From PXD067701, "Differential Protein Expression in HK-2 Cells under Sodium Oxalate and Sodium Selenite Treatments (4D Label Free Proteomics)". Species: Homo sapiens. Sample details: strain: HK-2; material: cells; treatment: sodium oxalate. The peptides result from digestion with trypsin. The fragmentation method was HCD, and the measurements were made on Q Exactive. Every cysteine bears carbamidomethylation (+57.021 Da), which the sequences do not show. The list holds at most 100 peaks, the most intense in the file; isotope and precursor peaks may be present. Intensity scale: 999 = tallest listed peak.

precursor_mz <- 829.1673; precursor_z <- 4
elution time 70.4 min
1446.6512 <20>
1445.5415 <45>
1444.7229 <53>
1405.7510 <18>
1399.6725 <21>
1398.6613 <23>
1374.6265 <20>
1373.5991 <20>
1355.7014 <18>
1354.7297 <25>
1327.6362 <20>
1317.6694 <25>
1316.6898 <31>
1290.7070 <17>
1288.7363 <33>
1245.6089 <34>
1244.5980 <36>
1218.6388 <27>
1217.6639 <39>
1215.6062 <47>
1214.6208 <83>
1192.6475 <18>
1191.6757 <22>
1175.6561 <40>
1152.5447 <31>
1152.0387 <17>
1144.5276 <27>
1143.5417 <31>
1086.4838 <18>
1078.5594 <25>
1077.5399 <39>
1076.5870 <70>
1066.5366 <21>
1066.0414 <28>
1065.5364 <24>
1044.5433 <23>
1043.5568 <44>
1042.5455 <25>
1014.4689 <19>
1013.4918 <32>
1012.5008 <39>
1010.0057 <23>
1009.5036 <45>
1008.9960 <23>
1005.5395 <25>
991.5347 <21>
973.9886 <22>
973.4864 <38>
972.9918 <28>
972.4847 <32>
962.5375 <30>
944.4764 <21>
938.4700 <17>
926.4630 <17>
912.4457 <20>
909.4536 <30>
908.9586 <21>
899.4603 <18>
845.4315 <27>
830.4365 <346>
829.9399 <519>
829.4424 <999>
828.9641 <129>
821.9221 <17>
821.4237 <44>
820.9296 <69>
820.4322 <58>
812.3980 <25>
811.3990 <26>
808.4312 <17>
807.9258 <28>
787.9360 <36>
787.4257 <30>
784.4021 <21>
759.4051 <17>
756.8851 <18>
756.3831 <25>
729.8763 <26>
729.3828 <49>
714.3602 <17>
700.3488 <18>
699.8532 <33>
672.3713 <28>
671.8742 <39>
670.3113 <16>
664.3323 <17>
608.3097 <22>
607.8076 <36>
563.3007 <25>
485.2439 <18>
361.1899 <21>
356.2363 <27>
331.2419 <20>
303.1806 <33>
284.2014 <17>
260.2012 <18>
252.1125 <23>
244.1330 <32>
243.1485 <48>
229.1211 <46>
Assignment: VELPSEEQVSGSQGPSEEKPAPLATEVFDEK (confidence 0.90)
Calculated mass: 3312.5885 Da; Error: +15.5 ppm; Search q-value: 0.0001; Precursor neutral mass: 3312.640 Da; Order not shown by the fragments: V1-E2, L3-Q8, S10-Q13, G14-E17, E18-K19, P20-K31
Marked peaks:
1316.6898	y12+
787.4257	y14++
972.4847	y18++
1152.0387	y22++
229.1211	b2+
912.4457	b8+
714.3602	y13-NH3++
1143.5417	y22-NH3++
1215.6062	b24-NH3++
972.9918	y18++ isotope
973.4864	y18++ 2nd isotope
973.9886	y18++ 3rd isotope
1152.5447	y22++ isotope